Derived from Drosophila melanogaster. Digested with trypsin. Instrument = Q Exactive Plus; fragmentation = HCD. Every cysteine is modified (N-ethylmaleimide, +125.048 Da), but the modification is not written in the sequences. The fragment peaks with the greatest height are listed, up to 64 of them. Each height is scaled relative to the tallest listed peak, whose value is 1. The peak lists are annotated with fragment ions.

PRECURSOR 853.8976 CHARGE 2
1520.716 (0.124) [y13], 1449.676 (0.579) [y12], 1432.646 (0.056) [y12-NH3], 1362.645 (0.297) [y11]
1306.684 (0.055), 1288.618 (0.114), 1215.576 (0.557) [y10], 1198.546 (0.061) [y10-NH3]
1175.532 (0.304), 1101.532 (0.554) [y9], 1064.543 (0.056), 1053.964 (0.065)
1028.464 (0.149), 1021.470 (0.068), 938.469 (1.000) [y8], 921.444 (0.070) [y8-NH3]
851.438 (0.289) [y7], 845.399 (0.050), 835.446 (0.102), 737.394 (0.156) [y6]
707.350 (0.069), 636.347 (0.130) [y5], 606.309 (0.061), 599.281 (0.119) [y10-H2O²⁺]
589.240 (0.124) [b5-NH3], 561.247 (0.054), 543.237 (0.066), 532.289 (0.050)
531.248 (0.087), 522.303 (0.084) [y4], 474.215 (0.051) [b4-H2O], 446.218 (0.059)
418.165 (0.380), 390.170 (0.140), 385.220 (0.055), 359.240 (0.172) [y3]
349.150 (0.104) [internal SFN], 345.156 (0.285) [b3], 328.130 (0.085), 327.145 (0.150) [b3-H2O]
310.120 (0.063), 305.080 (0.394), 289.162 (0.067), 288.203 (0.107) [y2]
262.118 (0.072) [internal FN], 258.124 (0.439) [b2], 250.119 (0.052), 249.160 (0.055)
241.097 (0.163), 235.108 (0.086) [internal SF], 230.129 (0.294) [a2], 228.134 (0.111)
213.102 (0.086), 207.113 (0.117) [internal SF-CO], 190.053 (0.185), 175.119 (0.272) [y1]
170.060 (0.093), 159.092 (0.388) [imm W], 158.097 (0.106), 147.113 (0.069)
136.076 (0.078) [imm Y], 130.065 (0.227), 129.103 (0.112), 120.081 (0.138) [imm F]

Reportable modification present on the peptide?
None to report.

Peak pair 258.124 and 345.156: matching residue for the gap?
The two peaks differ by 87.032; this matches serine (S), residue mass 87.032.

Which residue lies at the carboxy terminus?
Arginine (R).

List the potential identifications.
{"WASFNYSNTNYAIR": "99%"}

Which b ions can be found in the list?
b2 and b3.

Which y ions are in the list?
y1, y2, y3, y4, y5, y6, y7, y8, y9, y10, y11, y12 and y13.